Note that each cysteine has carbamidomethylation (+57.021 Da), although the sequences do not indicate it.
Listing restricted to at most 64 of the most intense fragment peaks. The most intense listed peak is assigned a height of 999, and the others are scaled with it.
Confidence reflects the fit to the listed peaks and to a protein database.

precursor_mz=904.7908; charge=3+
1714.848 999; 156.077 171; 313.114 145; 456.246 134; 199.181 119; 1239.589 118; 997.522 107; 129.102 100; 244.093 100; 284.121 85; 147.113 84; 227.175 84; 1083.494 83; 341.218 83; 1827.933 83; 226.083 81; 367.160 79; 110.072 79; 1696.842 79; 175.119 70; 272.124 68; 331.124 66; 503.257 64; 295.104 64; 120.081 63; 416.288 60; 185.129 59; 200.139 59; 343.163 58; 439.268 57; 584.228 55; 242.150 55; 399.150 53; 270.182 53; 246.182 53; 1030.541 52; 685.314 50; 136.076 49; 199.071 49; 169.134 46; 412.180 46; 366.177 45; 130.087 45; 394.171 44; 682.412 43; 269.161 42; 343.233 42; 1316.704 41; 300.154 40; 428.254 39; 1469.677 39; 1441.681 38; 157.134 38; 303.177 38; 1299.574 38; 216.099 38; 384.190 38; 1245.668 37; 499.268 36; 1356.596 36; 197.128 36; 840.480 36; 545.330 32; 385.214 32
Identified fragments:
ion	m/z
y1 +K	147.11
y2 +V	246.18
y4 +GL	416.29
y5 +E	545.33
y9	1030.54
y11 +SK	1245.67
y12 +A	1316.70
y16	1714.85
y17 +I	1827.93
b2 +EN	244.09
b3 +S	331.12
y1-H2O	129.10
y1-NH3	130.09
y16-H2O	1696.84
y19-H2O++	997.52
b2-H2O	226.08
b3-H2O	313.11
b4-H2O	412.18
b6-H2O	584.23
a2	216.10
internal-IA-CO	157.13
internal-IA	185.13
internal-QI	242.15
internal-GVI	270.18
internal-VDG	272.12
internal-IEG	300.15
internal-GVIA	341.22
internal-PGED	399.15
Shortlist:
  ENSVDGVIAIPGEDASKEDQIEGLVK - 0.90
Theoretical neutral mass: 2711.3501 Da; Intensity explained: 56%; Bond coverage: 11 of 25; Residues the ladder does not order: E1-N2, V4-A9, P11-D14, S16-K17, E18-I21, G23-L24

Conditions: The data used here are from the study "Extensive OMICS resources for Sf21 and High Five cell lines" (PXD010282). The study's record names Spodoptera frugiperda and Trichoplusia ni. Experimental condition: strain: Sf21; material: cells; extract: tryptic peptides, high pH reversed-phase prefractionated; method: MaxQuant Andromeda peak list, HCD FTMS. Digested with trypsin. The software merged each recognised isotope cluster into one peak at charge 1.